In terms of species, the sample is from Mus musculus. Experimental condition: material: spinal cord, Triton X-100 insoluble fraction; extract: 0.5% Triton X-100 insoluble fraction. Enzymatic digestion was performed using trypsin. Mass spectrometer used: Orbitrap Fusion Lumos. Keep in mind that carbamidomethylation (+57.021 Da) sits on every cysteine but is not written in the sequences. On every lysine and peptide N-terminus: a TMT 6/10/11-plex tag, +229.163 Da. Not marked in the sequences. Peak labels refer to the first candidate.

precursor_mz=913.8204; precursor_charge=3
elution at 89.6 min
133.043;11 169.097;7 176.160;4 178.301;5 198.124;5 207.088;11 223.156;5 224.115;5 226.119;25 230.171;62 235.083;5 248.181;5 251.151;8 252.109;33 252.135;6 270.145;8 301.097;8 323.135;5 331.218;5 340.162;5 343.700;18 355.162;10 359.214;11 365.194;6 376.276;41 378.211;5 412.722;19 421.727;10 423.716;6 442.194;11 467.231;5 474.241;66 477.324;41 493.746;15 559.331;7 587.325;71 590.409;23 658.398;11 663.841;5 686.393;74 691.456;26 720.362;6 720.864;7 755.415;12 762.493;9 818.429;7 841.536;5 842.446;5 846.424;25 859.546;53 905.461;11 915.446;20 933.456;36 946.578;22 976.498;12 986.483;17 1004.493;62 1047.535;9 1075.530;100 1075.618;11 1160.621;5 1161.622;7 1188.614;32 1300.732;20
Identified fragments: 1075.530: b8, 686.393: b4, 587.325: b3, 474.241: b2, 1004.493: b7, 230.171: whole tag, 859.546: y6, 477.324: y2, 376.276: y1, 933.456: b6, 252.109: int. HN, 1188.614: b9, 691.456: y4, 226.119: int. PQ, 846.424: b5, 590.409: y3, 946.578: y7, 915.446: b6-H2O, 1300.732: y10, 986.483: b7-H2O, 976.498: a7, 1075.618: y8, 658.398: a4, 359.214: b1, 442.194: int. PQES, 133.043: immonium C(cam), 905.461: a6, 355.162: int. PQE, 1047.535: a8, 762.493: y5, 251.151: int. LH, 270.145: int. PAT, 559.331: a3, 720.864: b11++ isotope, 169.097: int. PA, 818.429: a5, 1161.622: a9 isotope, 720.362: b11++, 252.135: int. PAT-H2O, 365.194: int. LHN, 223.156: int. LH-CO, 331.218: a1, 841.536: y6-H2O, 1160.621: a9, 224.115: int. HN-CO, 340.162: int. NPQ, 198.124: int. PQ-CO
Best match: EDLVCSAALHNPQESPATLTK
Assignment confidence: firm
PTMs: only the fixed ones
Formula: C112[13C]8H197N29[15N]2O39S
Calculated mass: 2738.4315 Da
Explained intensity: 88%
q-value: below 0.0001
From protein: Reticulon-4 (Rtn4, Q99P72)
Protein positions: 315-335
Protein's organism: Mus musculus
Precursor neutral mass: 2738.439 Da